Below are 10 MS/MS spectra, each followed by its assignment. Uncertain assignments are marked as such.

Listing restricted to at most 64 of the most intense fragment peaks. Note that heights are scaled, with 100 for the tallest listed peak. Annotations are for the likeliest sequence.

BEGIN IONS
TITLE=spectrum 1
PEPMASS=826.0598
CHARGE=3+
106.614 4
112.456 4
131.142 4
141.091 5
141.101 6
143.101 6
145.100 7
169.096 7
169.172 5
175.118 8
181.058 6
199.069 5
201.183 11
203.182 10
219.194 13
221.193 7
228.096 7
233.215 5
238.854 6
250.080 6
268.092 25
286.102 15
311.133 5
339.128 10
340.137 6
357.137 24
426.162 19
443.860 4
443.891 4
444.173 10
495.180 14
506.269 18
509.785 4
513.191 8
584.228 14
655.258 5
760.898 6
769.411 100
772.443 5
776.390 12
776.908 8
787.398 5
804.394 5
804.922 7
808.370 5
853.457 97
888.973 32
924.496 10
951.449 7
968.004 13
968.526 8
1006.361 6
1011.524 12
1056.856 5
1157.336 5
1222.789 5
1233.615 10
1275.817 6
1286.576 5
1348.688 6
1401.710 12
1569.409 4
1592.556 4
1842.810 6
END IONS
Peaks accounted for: 141.101 int(AP-CO), 169.096 int(AP), 175.118 y1, 199.069 b2-H3PO4, 286.102 b3-H3PO4, 357.137 b4-H3PO4, 444.173 b5-H3PO4, 506.269 y4, 760.898 y11-NH3(2+), 769.411 y11(2+), 804.394 y7-H2O, 804.922 y12(2+), 853.457 y13(2+), 888.973 y14(2+), 924.496 y15(2+), 951.449 y8, 968.004 y16(2+), 1011.524 y17(2+), 1842.810 b16
Candidate peptides: {"(+42.01)-SS(+79.97)SASSAAPAPGK(+304.21)ESTQPSFR": "50%", "(+42.01)-S(+79.97)SSASSAAPAPGK(+304.21)ESTQPSFR": "25%", "(+42.01)-SSS(+79.97)ASSAAPAPGK(+304.21)ESTQPSFR": "20%"}
Positional isomers that this scan does not fully resolve.

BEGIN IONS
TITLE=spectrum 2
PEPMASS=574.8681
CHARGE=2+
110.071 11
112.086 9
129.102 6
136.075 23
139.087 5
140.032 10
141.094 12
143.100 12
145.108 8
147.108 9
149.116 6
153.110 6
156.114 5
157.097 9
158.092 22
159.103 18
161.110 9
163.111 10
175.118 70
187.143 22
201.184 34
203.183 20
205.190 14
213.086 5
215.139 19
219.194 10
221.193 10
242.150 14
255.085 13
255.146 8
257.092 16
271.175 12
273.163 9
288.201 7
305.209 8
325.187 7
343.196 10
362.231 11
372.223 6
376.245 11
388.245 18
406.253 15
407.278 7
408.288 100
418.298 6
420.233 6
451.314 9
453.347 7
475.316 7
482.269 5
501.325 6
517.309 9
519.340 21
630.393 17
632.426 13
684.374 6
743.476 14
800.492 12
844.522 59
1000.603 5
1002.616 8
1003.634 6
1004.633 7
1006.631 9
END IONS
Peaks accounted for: 112.086 immonium R-NH3, 158.092 y1-NH3, 175.118 y1, 271.175 y2-NH3, 288.201 y2, 305.209 cleaved tag, 325.187 int(LQT-H2O), 343.196 int(LQT), 372.223 y3-NH3, 406.253 b1, 501.325 b2-H2O, 517.309 y4, 519.340 b2, 630.393 y5, 632.426 b3, 743.476 y6, 844.522 b5-NH3
Candidate peptides: {"(+304.21)-TILQTLR": "98%"}

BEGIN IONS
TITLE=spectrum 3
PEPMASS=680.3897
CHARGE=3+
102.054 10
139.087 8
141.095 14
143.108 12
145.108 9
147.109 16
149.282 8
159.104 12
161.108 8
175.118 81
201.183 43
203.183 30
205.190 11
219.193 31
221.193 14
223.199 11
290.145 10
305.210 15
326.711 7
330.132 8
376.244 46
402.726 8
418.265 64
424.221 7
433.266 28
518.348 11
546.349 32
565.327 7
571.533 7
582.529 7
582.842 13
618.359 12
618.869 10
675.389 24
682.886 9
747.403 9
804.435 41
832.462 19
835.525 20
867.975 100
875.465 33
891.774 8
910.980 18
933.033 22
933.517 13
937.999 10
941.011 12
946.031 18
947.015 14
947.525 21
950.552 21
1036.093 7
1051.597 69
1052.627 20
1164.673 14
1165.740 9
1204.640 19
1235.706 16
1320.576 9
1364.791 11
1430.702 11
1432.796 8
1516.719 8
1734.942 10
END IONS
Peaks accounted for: 102.054 immonium E, 175.118 y1, 290.145 y2, 305.210 cleaved tag, 376.244 b1, 418.265 y4(2+), 433.266 b2, 518.348 a3, 546.349 b3, 582.842 y7(2+), 618.359 y8(2+), 675.389 b4, 682.886 y9(2+), 747.403 y10(2+), 804.435 b5, 832.462 y12(2+), 835.525 y4, 875.465 b6, 933.033 b12(2+), 933.517 y5-NH3, 950.552 y5, 1051.597 y6, 1164.673 y7, 1204.640 b9, 1235.706 y8, 1364.791 y9
Candidate peptides: {"(+304.21)-AGIEEAITDLK(+304.21)DR": "99%"}

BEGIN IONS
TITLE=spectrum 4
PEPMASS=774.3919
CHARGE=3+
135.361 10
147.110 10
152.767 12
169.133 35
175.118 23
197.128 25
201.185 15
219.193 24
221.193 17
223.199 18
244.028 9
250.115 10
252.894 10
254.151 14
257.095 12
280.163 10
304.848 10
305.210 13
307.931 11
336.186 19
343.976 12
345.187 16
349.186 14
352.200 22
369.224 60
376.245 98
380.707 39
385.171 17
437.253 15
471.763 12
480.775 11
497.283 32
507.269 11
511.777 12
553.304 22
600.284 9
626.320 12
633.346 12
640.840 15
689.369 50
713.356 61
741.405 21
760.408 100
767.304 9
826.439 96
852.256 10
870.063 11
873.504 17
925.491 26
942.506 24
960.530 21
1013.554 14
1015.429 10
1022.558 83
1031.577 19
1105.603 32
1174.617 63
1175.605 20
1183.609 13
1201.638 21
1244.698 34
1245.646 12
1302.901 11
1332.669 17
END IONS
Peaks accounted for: 169.133 int(PV-CO), 175.118 y1, 197.128 int(PV), 305.210 cleaved tag, 352.200 y3-NH3, 369.224 y3, 376.245 b1, 385.171 int(PSEA), 497.283 y4, 511.777 y9(2+), 553.304 y10-H3PO4(2+), 626.320 y5, 689.369 b4, 713.356 y6, 760.408 b5, 826.439 y7, 873.504 b6, 942.506 b7-H2O, 960.530 b7, 1013.554 b8-H2O, 1022.558 y9, 1031.577 b8, 1105.603 y10-H3PO4, 1201.638 b10-H3PO4
Candidate peptides: {"(+304.21)-APSEALSAST(+79.97)PVLSEQPPR": "95%"}

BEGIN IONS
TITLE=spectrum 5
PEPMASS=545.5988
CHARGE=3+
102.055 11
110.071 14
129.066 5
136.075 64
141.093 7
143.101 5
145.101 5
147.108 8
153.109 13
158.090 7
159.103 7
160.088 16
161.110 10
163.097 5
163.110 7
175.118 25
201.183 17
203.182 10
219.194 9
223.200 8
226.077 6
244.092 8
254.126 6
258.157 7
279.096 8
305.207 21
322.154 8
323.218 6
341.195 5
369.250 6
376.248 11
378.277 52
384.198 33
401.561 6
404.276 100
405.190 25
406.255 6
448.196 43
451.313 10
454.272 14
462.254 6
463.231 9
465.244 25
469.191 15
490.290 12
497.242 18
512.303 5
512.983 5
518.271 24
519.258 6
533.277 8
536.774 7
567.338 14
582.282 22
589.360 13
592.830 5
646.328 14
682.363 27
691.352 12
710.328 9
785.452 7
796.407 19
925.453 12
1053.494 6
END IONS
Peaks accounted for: 102.055 immonium E, 136.075 immonium Y, 158.090 y1-NH3, 175.118 y1, 258.157 y2-CH4SO, 322.154 y2, 404.276 b1, 405.190 y3-CH4SO, 469.191 y3, 518.271 y4-CH4SO, 567.338 b2, 582.282 y4, 646.328 y5-CH4SO, 682.363 b3, 710.328 y5, 796.407 b4, 925.453 b5, 1053.494 b6
Candidate peptides: {"(+304.21)-VYDNEQLM(+15.99)M(+15.99)R": "99%"}

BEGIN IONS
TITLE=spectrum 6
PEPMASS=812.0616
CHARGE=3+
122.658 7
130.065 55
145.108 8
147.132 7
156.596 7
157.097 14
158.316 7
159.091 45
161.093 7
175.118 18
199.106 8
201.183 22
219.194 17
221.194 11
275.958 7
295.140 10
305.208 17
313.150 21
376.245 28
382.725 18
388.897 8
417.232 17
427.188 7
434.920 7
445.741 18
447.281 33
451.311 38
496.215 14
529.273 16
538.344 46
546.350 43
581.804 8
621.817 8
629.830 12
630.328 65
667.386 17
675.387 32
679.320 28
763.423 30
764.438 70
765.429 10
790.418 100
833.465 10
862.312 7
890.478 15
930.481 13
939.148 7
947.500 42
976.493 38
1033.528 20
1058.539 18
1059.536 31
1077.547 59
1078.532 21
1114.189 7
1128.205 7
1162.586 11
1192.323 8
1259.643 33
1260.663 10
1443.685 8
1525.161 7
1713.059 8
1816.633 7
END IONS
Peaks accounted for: 159.091 immonium W, 199.106 int(TP), 305.208 cleaved tag, 313.150 int(PSQ), 376.245 b1, 382.725 y4(2+), 417.232 y5-H3PO4(2+), 427.188 int(PSQGG), 445.741 y6-H3PO4(2+), 447.281 b2, 451.311 y1, 538.344 y2, 546.350 b3, 581.804 y9-H3PO4(2+), 630.328 y10-H3PO4(2+), 667.386 y3, 675.387 b4, 679.320 y10(2+), 764.438 y4, 790.418 b5, 833.465 y5-H3PO4, 890.478 y6-H3PO4, 947.500 y7-H3PO4, 976.493 b6, 1059.536 b7-H2O, 1077.547 b7, 1162.586 y9-H3PO4, 1259.643 y10-H3PO4
Candidate peptides: {"(+304.21)-AAVEDWTPSQGGS(+79.97)PESK(+304.21)": "99%"}

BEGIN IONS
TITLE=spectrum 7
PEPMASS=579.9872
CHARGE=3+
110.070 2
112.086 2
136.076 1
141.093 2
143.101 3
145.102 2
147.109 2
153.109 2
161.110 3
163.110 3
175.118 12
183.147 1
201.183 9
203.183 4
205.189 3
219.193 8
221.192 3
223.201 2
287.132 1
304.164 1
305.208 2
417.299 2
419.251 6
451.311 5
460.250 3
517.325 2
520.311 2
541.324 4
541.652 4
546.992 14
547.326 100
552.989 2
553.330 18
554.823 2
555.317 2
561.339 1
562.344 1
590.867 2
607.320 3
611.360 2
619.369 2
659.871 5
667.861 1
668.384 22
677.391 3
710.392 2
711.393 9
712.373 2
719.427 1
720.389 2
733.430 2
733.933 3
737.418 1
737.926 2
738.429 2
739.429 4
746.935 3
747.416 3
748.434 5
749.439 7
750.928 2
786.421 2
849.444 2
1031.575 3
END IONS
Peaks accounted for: 112.086 immonium R-NH3, 175.118 y1, 287.132 y2-NH3, 304.164 y2, 419.251 b1, 460.250 y4, 517.325 b4-H3PO4(2+), 520.311 y6(2+), 547.326 precursor-H3PO4(3+), 554.823 y7-H3PO4(2+), 590.867 b5-H3PO4(2+), 607.320 y5, 611.360 y8-H3PO4(2+), 619.369 b6-H3PO4(2+), 733.430 b8-H3PO4(2+), 733.933 b8-H3PO4(2+) isotope
Candidate peptides: {"(+304.21)-NLS(+79.97)K(+304.21)FGVER": "99%"}

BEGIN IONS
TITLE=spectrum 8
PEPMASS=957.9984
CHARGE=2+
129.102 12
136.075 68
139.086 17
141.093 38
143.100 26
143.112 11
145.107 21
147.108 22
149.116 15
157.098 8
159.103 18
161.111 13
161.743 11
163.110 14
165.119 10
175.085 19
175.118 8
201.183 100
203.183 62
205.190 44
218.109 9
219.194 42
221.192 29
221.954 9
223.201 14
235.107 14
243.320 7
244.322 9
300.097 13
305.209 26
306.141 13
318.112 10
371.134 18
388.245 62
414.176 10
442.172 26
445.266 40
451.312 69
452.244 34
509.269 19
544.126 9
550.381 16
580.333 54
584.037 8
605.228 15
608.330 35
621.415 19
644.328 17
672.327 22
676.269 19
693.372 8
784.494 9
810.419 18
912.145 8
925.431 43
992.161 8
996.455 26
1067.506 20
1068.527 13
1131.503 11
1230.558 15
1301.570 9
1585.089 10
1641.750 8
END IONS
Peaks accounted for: 136.075 immonium Y, 305.209 cleaved tag, 445.266 b2-CH4SO, 451.312 y1, 509.269 b2, 550.381 y2, 676.269 b3, 784.494 y4, 1067.506 b7-CH4SO, 1131.503 b7
Candidate peptides: {"(+304.21)-GM(+15.99)S(+79.97)RADLAYVK(+304.21)": "85%"}

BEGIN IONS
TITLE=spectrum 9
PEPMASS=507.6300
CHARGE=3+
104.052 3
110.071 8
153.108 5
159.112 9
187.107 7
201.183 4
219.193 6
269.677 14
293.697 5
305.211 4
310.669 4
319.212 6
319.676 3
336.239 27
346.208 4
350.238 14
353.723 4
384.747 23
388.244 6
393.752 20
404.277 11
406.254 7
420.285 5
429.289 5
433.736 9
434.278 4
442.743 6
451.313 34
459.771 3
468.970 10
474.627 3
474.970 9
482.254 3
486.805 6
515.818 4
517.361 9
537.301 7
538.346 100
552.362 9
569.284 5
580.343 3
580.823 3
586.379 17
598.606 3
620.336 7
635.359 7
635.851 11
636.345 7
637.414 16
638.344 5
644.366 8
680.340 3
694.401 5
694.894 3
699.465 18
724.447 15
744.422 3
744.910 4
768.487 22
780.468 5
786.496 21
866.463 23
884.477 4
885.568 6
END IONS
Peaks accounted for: 159.112 int(SV-CO), 187.107 int(SV), 269.677 y2(2+), 305.211 cleaved tag, 319.212 y3(2+), 353.723 y4-H2O(2+), 404.277 b1, 451.313 y1, 474.970 precursor-H3PO4(3+), 517.361 b2, 538.346 y2, 586.379 b3-H3PO4, 637.414 y3, 699.465 b4-H3PO4, 724.447 y4, 786.496 b5-H3PO4, 866.463 b5-H2O, 884.477 b5, 885.568 b6-H3PO4
Candidate peptides: {"(+304.21)-VLS(+79.97)ISVSK(+304.21)": "90%"}

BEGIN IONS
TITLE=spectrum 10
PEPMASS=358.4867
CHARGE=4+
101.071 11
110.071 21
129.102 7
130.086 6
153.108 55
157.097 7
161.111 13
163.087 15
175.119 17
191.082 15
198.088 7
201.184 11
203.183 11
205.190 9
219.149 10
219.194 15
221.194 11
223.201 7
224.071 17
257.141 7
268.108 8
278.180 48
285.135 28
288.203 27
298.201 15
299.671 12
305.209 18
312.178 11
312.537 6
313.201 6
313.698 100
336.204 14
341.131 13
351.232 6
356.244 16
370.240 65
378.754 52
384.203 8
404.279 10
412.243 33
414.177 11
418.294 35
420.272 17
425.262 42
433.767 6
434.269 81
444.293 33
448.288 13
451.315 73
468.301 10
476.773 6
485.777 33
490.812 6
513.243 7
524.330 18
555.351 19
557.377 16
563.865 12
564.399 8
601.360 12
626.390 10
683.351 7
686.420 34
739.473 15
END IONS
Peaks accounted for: 101.071 immonium Q, 110.071 immonium H, 278.180 b2(2+), 305.209 cleaved tag, 313.698 b3(2+), 370.240 b4(2+), 418.294 b1, 425.262 b5-H2O(2+), 434.269 b5(2+), 451.315 y1, 490.812 b6(2+), 555.351 b2, 564.399 y2, 626.390 b3, 739.473 b4
Candidate peptides: {"(+304.21)-IHALQIK(+304.21)": "99%"}

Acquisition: The biological material was derived from Phaeodactylum tricornutum. Proteolysis was carried out with trypsin. Mass spectrometer: LTQ Orbitrap Velos.